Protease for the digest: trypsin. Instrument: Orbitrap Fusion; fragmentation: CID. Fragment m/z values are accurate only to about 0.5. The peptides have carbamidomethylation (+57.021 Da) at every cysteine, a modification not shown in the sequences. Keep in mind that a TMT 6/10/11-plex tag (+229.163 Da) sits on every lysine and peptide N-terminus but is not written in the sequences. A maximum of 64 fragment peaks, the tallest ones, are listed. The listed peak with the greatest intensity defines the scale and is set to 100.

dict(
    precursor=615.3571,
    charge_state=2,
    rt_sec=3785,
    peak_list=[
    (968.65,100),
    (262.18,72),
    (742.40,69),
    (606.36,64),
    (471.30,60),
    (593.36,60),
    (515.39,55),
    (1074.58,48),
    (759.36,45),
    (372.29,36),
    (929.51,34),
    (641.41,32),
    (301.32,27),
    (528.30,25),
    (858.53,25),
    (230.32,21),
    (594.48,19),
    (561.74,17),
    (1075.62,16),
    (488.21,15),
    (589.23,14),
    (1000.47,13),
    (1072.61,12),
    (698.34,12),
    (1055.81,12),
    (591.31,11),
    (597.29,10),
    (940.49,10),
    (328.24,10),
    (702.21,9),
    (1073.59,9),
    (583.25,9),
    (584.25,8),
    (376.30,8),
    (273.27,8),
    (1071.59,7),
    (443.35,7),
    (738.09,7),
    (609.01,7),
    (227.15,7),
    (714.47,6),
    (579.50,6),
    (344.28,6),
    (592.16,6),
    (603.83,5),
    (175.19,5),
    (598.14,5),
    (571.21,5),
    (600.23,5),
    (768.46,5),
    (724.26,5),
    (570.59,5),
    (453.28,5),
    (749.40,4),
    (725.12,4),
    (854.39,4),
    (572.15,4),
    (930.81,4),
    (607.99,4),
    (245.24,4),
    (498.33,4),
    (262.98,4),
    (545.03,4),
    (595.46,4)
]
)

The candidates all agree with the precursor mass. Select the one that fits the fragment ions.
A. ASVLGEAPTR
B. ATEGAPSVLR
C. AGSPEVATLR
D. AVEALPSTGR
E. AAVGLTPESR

Best fit: E

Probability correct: 99%
Fragment matches:
175.19,y1
262.18,y2
488.21,y4
589.23,y5
759.36,y7
858.53,y8
929.51,y9
301.32,b1
372.29,b2
471.30,b3
528.30,b4
641.41,b5
742.40,b6
968.65,b8
571.21,y5-18
453.28,b3-18
273.27,a1
344.28,a2
443.35,a3
714.47,a6
606.36,parent-18^2+